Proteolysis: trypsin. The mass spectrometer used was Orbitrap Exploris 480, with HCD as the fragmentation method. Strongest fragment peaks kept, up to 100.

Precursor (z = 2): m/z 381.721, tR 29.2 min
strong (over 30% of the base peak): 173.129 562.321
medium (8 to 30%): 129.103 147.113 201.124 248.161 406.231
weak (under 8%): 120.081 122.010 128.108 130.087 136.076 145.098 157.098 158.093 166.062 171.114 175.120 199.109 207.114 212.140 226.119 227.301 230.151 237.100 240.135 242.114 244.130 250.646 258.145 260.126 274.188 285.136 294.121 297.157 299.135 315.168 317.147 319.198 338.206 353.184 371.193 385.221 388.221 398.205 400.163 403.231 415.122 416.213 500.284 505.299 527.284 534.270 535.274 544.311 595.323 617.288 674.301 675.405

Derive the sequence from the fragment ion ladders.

The precursor at m/z 381.721, charge 2+, has a neutral mass of 761.427 Da.

y-ion ladder, read starting at the C-terminus, from H2O plus a proton (19.018):
y1 147.113: +128.095 = K
y2 248.161: +101.048 = T
y3 319.198: +71.037 = A
y4 406.231: +87.033 = S
y5 505.299: +99.068 = V
y6 562.321: +57.022 = G
y7 675.405: +113.084 = L/I
Subtracting the last y ion from MH+: 87.03 = S

b ions, from the N-terminus, starting at a proton (1.007):
b2 201.124: +200.117 = a mass that would fit L/I + S, or T + V
b3 258.145: +57.021 = G

Result: SLGVSATK, 761.428 Da (calculated). The masses do not tell L from I, so that choice is not read from the ladders.

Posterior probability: 0.99
Matched peaks:
- 147.11: y_1
- 248.16: y_2
- 319.20: y_3
- 406.23: y_4
- 505.30: y_5
- 562.32: y_6
- 675.41: y_7
- 338.21: y_7²⁺
- 201.12: b_2
- 258.15: b_3
- 129.10: y_1-H2O
- 130.09: y_1-NH3
- 388.22: y_4-H2O
- 544.31: y_6-H2O
- 240.14: b_3-H2O
- 173.13: a_2
- 230.15: a_3
- 157.10: int GV
- 171.11: int LG
- 226.12: int GVS-H2O
- 242.11: int SAT-H2O
- 244.13: int GVS
- 260.13: int SAT
- 315.17: int GVSA